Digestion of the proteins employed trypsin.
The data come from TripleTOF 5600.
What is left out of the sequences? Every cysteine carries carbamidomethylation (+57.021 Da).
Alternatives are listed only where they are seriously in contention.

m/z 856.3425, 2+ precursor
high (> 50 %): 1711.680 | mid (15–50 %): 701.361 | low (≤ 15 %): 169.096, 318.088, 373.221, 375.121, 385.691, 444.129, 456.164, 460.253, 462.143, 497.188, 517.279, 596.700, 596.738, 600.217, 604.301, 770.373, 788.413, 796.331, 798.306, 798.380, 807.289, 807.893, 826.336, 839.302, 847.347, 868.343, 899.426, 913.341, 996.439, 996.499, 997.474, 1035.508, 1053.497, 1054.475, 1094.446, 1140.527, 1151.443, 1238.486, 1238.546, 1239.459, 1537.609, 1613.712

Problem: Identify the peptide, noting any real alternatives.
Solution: VGSDDSGPES[+79.9663]PSGSPTR
Confidence: 99%

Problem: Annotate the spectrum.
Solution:
ion	m/z
y3	373.221
y4	460.253
y5	517.279
y6	604.301
y7	701.361
y8	868.343
y10	1094.446
y12	1238.486
y8-H3PO4	770.373
y8-H3PO4(2+)	385.691
y9-H3PO4	899.426
y11-H3PO4	1053.497
y12-H3PO4	1140.527
y15-H2O	1537.609
y16-NH3(2+)	798.306
b5-H2O	456.164
b7-H2O	600.217
b9-H2O	826.336
b10-H3PO4	913.341
precursor-H2O(2+)	847.347
precursor	1711.680

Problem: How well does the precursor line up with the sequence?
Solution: That is an error of -1.7 ppm, since the calculated m/z is 856.3440.

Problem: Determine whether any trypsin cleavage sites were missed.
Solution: Zero missed sites.

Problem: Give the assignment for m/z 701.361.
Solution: The peak at m/z 701.361 is the ion y7, which here means the last 7 residues (PSGSPTR), charge 1+.